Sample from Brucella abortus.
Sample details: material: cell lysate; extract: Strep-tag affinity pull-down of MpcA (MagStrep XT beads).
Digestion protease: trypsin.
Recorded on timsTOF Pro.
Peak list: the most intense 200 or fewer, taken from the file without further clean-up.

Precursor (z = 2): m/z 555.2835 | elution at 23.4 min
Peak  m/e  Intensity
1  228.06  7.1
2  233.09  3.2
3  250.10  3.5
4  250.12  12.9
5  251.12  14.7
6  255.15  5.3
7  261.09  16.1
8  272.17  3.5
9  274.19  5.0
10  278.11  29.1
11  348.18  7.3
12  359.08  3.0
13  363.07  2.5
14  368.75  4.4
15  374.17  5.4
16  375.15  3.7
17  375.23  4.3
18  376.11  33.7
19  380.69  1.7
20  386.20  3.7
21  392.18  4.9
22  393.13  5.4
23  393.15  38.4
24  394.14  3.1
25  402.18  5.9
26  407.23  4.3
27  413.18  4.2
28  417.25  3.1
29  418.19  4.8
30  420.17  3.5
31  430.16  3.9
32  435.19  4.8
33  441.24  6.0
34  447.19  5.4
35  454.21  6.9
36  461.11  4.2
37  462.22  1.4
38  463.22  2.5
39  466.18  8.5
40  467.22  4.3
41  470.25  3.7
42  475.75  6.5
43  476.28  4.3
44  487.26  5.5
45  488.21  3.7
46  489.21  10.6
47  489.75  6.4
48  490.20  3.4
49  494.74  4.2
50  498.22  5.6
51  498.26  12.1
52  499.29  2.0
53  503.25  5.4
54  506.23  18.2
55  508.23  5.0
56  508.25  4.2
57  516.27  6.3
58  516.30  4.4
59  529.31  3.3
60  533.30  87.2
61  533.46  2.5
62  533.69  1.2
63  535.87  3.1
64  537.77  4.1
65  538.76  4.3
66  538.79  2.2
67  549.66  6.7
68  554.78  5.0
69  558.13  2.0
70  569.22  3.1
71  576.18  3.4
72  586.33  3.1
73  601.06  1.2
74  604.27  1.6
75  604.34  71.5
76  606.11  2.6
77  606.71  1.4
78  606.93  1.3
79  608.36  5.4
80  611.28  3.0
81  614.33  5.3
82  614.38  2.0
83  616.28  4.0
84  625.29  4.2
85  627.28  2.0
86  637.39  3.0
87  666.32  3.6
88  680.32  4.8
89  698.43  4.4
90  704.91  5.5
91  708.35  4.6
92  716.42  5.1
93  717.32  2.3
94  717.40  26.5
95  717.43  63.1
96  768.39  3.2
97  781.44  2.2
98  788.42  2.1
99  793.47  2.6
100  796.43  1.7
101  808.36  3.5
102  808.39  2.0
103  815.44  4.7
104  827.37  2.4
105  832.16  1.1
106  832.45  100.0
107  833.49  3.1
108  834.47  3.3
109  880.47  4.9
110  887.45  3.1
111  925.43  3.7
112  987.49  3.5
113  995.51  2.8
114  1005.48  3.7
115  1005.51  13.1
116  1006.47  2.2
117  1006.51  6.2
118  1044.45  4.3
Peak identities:
y8	832.45
y5	533.30
y6	604.34
y7	717.43
b3	393.15
b3-NH3	376.11
b2	278.11
b4	506.23
b2-NH3	261.09
a2	250.12
y9 2+	498.26
b4-NH3	489.21
y9-NH3 2+	489.75
y2	274.19
int YDL	392.18
y8-NH3	815.44
y3	375.23
y4	476.28
b6-H2O	616.28
b4-H2O	488.21
y6-H2O	586.33
y9	995.51
int YDLA	463.22
b7-H2O	717.32
Call: NYDLAGTTVR, probability 0.99
PTMs: none | Formula: C47H76N14O17 | Error: +1.0 ppm | Share of listed intensity explained: 57% | Bonds covered: 8 of 9 | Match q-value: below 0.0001 | Protein match: 25 kDa outer-membrane immunogenic protein (omp25, Q44664) | Precursor neutral mass: 1108.552 Da | Order not shown by the fragments: V9-R10